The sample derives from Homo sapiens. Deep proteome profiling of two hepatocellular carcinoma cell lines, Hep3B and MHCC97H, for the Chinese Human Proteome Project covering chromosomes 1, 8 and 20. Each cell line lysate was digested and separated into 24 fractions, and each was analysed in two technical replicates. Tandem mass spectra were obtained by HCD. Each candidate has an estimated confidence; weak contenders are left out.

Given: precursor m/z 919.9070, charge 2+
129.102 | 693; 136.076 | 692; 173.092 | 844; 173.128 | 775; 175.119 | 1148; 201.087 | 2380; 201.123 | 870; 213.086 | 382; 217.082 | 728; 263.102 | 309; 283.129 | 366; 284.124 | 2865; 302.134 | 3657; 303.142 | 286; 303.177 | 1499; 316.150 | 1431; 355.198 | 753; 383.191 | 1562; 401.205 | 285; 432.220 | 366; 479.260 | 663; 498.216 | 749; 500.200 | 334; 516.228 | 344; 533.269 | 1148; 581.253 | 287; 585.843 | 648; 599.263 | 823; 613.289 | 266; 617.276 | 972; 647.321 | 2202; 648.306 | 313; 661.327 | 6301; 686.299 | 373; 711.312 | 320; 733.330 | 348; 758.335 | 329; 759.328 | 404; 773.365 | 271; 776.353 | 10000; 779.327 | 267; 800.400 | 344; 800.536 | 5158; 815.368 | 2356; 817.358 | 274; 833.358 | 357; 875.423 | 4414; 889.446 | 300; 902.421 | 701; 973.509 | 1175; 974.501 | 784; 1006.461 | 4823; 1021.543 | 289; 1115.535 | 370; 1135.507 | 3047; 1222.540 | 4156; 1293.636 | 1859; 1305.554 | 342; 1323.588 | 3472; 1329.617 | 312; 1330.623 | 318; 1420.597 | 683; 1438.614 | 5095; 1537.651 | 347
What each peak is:
ion	m/z
a2	173.092
TV-CO internal	173.128
y1	175.119
b2	201.087
TV internal	201.123
DT internal	217.082
b3-H2O	284.124
b3	302.134
y2	303.177
TVD internal	316.150
b4-H2O	383.191
b4	401.205
y3	432.220
b5-H2O	498.216
b5	516.228
y4	533.269
b6-H2O	599.263
b6	617.276
y6	661.327
b7-H2O	686.299
y7-NH3	759.328
y7	776.353
b8	833.358
y8	875.423
y9	1006.461
y10	1135.507
y11	1222.540
y12	1323.588
y13-H2O	1420.597
y13	1438.614
Top hit: AETVDTSEMVN[+0.9840]GATEQR (0.99)
Formula: C72H119N21O33S
Matched intensity: 73%
Protein: Spectrin beta chain, non-erythrocytic 1 (SPTBN1, Q01082)
Protein's organism: Homo sapiens
Neutral mass: 1837.799 Da
Order not fixed by the main ion series: A1-E2, G12-A13